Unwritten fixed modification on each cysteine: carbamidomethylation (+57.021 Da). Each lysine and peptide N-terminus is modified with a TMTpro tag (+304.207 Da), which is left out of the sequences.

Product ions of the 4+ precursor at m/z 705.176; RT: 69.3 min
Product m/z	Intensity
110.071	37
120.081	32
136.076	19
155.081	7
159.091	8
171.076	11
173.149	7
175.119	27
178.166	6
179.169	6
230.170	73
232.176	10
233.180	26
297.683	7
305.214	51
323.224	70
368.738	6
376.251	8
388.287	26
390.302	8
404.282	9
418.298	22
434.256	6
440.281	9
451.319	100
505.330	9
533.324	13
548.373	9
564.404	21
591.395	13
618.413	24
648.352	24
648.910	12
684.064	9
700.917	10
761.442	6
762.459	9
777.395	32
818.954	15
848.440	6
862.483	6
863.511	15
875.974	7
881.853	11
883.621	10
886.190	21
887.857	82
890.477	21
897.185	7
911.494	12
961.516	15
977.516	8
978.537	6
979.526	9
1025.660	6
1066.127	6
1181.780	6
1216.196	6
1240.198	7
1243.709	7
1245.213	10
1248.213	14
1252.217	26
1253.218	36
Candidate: LDDEIAQKN(+0.98)NALKK
Estimated probability: 0.99
Alternative assignments: n/a
Monoisotopic mass: 2816.6754 Da | Cleavages seen: 12 of 13 | From protein: Myosin-11 (MYH11, P35749) | Residues whose order the peaks leave open: Q7-K8
Peak assignments: 451.319 y1 | 305.214 whole tag | 777.395 b4 | 648.352 b3 | 418.298 b1 | 890.477 b5 | 961.516 b6 | 818.954 b9^2+ | 533.324 b2 | 591.395 y5^2+ | 911.494 b11^2+ | 648.910 y6^2+ | 883.621 y2 | 700.917 precursor-17^4+ | 505.330 a2 | 762.459 y12^3+ | 390.302 a1 | 875.974 b10^2+ | 761.442 b8^2+ | 1181.780 y5 | 862.483 a5

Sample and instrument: The biological source of the sample is Homo sapiens. Digestion protease: trypsin. The fragmentation method was HCD, and the measurements were made on Orbitrap Exploris 480.